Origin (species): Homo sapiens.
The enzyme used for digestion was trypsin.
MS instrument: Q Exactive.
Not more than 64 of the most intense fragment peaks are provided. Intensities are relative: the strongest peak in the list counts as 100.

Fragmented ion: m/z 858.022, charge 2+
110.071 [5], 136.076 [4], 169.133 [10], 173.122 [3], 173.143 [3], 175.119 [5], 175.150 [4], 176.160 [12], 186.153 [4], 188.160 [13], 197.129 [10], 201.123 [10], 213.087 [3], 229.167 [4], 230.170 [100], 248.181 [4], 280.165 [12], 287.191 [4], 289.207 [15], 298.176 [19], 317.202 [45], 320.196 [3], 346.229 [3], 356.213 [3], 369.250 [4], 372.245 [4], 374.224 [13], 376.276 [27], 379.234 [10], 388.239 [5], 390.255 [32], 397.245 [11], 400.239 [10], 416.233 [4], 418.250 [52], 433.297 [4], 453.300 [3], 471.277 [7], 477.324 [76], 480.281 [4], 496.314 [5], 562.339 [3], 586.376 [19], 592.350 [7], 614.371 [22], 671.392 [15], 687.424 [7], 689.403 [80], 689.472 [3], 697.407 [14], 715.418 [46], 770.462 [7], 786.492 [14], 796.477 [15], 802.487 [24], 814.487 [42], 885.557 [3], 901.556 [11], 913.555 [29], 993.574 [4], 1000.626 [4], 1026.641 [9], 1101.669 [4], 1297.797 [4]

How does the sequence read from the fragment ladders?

Precursor (2+) at m/z 858.022: neutral mass 1714.029 Da.

The y ladder begins at 19.018 (water plus a proton) and is read from the C-terminus:
y1 376.276: +357.258 = K(+229.16)
y2 477.324: +101.048 = T
y3 592.350: +115.026 = D
y4 689.403: +97.053 = P
y5 802.487: +113.084 = L/I
y6 901.556: +99.069 = V
y7 1000.626: +99.070 = V
y8 1101.669: +101.043 = T
y10 1297.797: +196.128 = a gap that fits P + V (order open)
From the last y ion up to MH+: 417.24 = a gap that fits G + M, or S + T, after taking off the terminal +229.16 (order open)

The b ladder begins at 1.007 (a proton) and is read from the N-terminus:
b1 317.202: +316.195 = S with the terminal +229.16
b2 418.250: +101.048 = T
b4 614.371: +196.121 = a gap that fits P + V (order open)
b5 715.418: +101.047 = T
b6 814.487: +99.069 = V
b7 913.555: +99.068 = V
b8 1026.641: +113.086 = L/I

Result: (tmt)-ST[196.121]TVVLPDTK(tmt), incomplete where a mass is shown. Each L may be isoleucine.

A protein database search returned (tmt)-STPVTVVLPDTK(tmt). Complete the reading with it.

Gap 196.121 -> PV (196.121)
Calculated mass 1714.028 Da; observed 1714.029 Da.

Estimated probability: 99%
Ions assigned: 230.170 -> whole tag, 689.403 -> y4, 477.324 -> y2, 418.250 -> b2, 715.418 -> b5, 317.202 -> b1, 814.487 -> b6, 390.255 -> a2, 913.555 -> b7, 376.276 -> y1, 802.487 -> y5, 614.371 -> b4, 298.176 -> internal TPV, 586.376 -> a4, 289.207 -> a1, 671.392 -> y4-H2O, 796.477 -> b6-H2O, 786.492 -> a6, 697.407 -> b5-H2O, 280.165 -> internal TPV-H2O, 901.556 -> y6, 397.245 -> internal PVTV, 169.133 -> internal PV-CO, 400.239 -> b2-H2O, 197.129 -> internal PV, 201.123 -> internal VT, 1026.641 -> b8, 592.350 -> y3, 687.424 -> a5, 496.314 -> internal PVTVV, 1101.669 -> y8, 1000.626 -> y7, 1297.797 -> y10, 885.557 -> a7, 213.087 -> internal PD